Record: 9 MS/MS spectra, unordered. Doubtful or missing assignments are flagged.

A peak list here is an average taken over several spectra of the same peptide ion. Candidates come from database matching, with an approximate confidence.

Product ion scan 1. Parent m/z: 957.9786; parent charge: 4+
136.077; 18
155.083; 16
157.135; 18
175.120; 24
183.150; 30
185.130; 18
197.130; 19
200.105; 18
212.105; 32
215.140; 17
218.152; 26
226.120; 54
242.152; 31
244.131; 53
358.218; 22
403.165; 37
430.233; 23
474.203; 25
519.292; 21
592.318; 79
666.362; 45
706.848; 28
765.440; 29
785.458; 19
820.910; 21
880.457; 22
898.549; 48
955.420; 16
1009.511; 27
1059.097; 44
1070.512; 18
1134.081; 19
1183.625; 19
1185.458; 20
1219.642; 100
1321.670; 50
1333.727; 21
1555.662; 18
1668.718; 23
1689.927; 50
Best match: AGAGTDSAIDSLKPYLETGDIIIDGGN[+0.9840]TFFQDTIRR (prob. 60%)
Fragment matches: 175.120: y1 | 1183.625: y9 | 592.318: y9²⁺ | 706.848: y12²⁺ | 820.910: y14²⁺ | 1321.670: y23²⁺ | 200.105: b3 | 136.077: Imm-Y

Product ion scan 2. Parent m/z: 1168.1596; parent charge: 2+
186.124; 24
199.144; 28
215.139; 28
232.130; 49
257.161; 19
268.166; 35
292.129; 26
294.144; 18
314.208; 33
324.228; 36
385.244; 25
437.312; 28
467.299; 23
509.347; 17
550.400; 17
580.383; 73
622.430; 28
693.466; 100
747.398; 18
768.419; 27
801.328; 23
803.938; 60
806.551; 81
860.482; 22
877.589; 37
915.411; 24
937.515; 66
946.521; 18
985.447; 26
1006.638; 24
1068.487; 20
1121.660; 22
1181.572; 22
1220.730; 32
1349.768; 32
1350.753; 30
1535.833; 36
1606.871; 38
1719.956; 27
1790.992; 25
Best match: AGKPLLIIAEDVEGEALATLVVN (prob. 99%)
Modified residues: none
Fragment matches: 232.130: y2 | 257.161: b3 | 467.299: b5 | 580.383: b6 | 693.466: b7 | 806.551: b8 | 877.589: b9 | 1006.638: b10 | 1121.660: b11 | 1220.730: b12 | 1349.768: b13 | 1535.833: b15 | 768.419: b15²⁺ | 1606.871: b16 | 803.938: b16²⁺ | 1719.956: b17 | 860.482: b17²⁺ | 1790.992: b18 | 946.521: b19²⁺ | 937.515: b19-H2O²⁺ | 186.124: int GK | 199.144: int VV | 215.139: int TL | 314.208: int TLV | 324.228: int PLL | 385.244: int ATLV | 437.312: int PLLI | 550.400: int PLLII | 1350.753: b13 13C

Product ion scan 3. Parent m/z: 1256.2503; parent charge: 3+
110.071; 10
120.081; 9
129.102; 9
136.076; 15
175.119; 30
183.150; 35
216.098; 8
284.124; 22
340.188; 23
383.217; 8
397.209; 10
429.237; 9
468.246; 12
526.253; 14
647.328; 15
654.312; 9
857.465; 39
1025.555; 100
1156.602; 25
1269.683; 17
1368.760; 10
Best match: ADPLEQGAGDQGLM[+15.9949]FGYATN[+0.9840]ETDVLMPAPITYAHR (prob. 90%)
Modified residues: oxidation on M14 and deamidation on N20
Fragment matches: 175.119: y1 | 383.217: y3 | 647.328: y5 | 857.465: y7 | 429.237: y7²⁺ | 1025.555: y9 | 1156.602: y10 | 1269.683: y11 | 1368.760: y12 | 284.124: b3 | 397.209: b4 | 526.253: b5 | 654.312: b6 | 340.188: int PLE | 468.246: int PLEQ | 110.071: Imm-H | 120.081: Imm-F | 136.076: Imm-Y

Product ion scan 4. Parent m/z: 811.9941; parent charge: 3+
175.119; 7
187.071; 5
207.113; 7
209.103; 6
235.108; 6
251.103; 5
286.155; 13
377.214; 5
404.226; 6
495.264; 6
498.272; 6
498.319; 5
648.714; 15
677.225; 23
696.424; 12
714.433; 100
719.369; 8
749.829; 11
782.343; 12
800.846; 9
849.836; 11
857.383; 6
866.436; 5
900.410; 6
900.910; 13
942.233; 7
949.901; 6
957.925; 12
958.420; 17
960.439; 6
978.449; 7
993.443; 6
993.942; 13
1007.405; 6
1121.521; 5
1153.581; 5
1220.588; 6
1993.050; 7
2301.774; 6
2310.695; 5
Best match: ADYADSLTEN[+0.9840]GTH[+79.9663]GSDSVESAAR (prob. 90%)
Modified residues: deamidation on N10 and phosphorylation on H13
Fragment matches: 175.119: y1 | 404.226: y4 | 719.369: y7 | 978.449: y10 | 849.836: y16²⁺ | 949.901: y18²⁺ | 1007.405: y19²⁺ | 187.071: b2 | 960.439: y10-H2O

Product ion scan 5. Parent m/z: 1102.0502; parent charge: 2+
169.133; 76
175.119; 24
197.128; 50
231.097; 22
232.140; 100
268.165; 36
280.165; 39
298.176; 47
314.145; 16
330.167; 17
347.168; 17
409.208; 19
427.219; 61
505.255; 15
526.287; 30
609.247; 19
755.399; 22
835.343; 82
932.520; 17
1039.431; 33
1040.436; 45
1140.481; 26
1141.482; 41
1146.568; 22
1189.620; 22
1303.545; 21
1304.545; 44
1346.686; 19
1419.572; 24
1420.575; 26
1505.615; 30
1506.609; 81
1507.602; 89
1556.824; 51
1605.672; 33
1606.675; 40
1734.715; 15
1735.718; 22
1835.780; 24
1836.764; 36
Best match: ANQFDAPISIYEVHLGSWR (prob. 90%)
Modified residues: none
Fragment matches: 175.119: y1 | 505.255: y4 | 755.399: y6 | 1146.568: y9 | 1346.686: y11 | 1556.824: y13 | 314.145: b3

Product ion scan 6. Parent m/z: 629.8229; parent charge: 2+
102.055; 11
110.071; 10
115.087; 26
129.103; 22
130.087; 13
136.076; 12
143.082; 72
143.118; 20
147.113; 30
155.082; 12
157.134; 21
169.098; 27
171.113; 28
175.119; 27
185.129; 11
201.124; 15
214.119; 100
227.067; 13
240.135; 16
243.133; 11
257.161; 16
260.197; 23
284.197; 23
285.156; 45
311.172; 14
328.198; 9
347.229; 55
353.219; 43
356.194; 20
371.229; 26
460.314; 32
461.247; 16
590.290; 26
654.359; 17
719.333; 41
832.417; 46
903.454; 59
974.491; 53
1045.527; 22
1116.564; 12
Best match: AAAAAALEEQASR (prob. 99%)
Modified residues: none
Fragment matches: 175.119: y1 | 461.247: y4 | 590.290: y5 | 719.333: y6 | 832.417: y7 | 903.454: y8 | 974.491: y9 | 1045.527: y10 | 1116.564: y11 | 143.082: b2 | 214.119: b3 | 285.156: b4 | 356.194: b5 | 115.087: a2 | 257.161: a4 | 328.198: a5 | 157.134: int AL-CO | 185.129: int AL | 243.133: int LE | 102.055: Imm-E

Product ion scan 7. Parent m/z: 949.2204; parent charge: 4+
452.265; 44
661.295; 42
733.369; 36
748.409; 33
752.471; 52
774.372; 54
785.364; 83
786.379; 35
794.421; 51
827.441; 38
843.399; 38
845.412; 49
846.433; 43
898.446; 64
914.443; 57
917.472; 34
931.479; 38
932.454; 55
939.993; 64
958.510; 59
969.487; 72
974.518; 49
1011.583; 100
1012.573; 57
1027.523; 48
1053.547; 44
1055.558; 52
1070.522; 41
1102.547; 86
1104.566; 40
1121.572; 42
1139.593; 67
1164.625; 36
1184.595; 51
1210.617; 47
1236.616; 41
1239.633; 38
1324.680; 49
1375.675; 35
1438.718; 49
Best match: AAIEEM[+15.9949]LASLPAEWC[+57.0215]NIDILVNNAGLALGM[+15.9949]EPAHK (prob. 90%)
Modified residues: oxidation on M6, carbamidomethylation on C15 and oxidation on M30
Fragment matches: 452.265: y4 | 785.364: y7 | 898.446: y8 | 969.487: y9 | 1139.593: y11 | 1210.617: y12 | 1324.680: y13 | 1438.718: y14 | 939.993: y18²⁺ | 1053.547: y20²⁺ | 661.295: b6 | 774.372: b7 | 845.412: b8 | 932.454: b9 | 1121.572: y11-H2O | 931.479: y18-NH3²⁺ | 914.443: b9-H2O | 1027.523: b10-H2O | 786.379: y7 13C

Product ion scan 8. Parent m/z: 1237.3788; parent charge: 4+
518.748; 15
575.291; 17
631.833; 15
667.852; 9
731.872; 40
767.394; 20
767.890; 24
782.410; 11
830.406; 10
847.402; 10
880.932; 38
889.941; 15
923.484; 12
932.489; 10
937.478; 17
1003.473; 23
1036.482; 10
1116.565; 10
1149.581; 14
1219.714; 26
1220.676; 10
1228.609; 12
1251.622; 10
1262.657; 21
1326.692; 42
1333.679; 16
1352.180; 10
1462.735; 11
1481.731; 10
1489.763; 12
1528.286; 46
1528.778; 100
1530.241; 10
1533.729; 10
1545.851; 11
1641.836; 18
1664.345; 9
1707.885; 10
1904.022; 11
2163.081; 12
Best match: ADYIHHLADLLAEASGTIPANASILDIGVGANC[+57.0215]IYPLIGVHEYGWR (prob. 90%)
Modified residues: carbamidomethylation on C33
Fragment matches: 847.402: y6 | 1003.473: y8 | 1116.565: y9 | 1326.692: y11 | 1489.763: y12 | 1251.622: y22²⁺ | 1528.286: y28²⁺ | 1036.482: b9 | 518.748: b9²⁺ | 1149.581: b10 | 575.291: b10²⁺ | 1262.657: b11 | 631.833: b11²⁺ | 1333.679: b12 | 1462.735: b13 | 731.872: b13²⁺ | 767.394: b14²⁺ | 889.941: b17²⁺ | 830.406: b16-H2O²⁺ | 880.932: b17-H2O²⁺ | 937.478: b18-H2O²⁺ | 1664.345: b33-NH3²⁺ | 767.890: b14²⁺ 13C | 1528.778: y28²⁺ 13C

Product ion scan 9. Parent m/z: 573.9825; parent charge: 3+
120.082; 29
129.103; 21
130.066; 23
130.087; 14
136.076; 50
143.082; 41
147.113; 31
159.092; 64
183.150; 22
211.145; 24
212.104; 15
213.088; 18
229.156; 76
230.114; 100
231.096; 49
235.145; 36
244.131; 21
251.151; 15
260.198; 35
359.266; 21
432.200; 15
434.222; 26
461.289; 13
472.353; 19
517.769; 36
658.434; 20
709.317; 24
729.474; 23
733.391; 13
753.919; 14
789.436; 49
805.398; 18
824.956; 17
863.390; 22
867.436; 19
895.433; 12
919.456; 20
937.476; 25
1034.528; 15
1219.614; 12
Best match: AAASRFGSGWAWLVLK (prob. 99%)
Modified residues: none
Fragment matches: 147.113: y1 | 260.198: y2 | 359.266: y3 | 472.353: y4 | 658.434: y5 | 729.474: y6 | 753.919: y13²⁺ | 789.436: y14²⁺ | 824.956: y15²⁺ | 143.082: b2 | 805.398: b9 | 129.103: y1-H2O | 130.087: y1-NH3 | 212.104: int AAS-H2O | 230.114: int AAS | 120.082: Imm-F | 159.092: Imm-W

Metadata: The material is from Escherichia coli. MS2 fragmentation method: HCD.